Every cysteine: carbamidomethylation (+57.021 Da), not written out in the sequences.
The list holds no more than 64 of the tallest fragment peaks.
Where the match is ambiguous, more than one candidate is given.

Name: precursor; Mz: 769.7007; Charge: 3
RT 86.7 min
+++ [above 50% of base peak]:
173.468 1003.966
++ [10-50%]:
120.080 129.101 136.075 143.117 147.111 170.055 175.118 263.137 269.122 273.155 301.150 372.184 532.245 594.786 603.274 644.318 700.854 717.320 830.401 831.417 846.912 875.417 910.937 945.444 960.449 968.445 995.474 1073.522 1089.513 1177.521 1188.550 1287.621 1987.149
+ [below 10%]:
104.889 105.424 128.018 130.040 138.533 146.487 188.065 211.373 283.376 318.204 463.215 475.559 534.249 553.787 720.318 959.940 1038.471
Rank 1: [+43.0058]-SGLADAGYELVDKDLNAGAGGDR - very likely
Modified residues: carbamylation on the N-terminus | Chemical formula: C95H151N29O38 | Monoisotopic mass: 2306.0775 Da | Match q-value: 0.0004 | Residues the ladder does not order: S1-G2, Y8-E9, G18-D22
Peak annotations:
ion	m/z
imm Y	136.075
b(2)-H2O	170.055
y(1)	175.118
b(2)	188.065
a(3)	273.155
b(3)	301.150
b(4)	372.184
int. GYEL	463.215
y(6)	532.245
y(12)++	594.786
y(7)	603.274
y(13)++	644.318
y(14)++	700.854
y(8)	717.320
y(9)	830.401
y(16)++	846.912
y(17)++	875.417
y(18)++	910.937
y(10)	945.444
y(19)-NH3++	959.940
y(19)-NH3++ iso1	960.449
y(19)++	968.445
y(20)++	1003.966
y(11)	1073.522
y(12)	1188.550
y(13)	1287.621

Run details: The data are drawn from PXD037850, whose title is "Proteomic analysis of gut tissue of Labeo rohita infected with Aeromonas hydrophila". The sample comes from Labeo rohita. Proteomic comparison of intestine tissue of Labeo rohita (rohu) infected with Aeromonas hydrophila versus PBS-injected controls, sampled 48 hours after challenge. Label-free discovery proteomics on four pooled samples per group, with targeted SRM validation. Experimental condition: material: intestine tissue; treatment: vehicle (PBS injection); time: 48 hours post infection. Proteolytic enzyme: trypsin. Acquisition details: instrument Orbitrap Fusion, fragmentation HCD.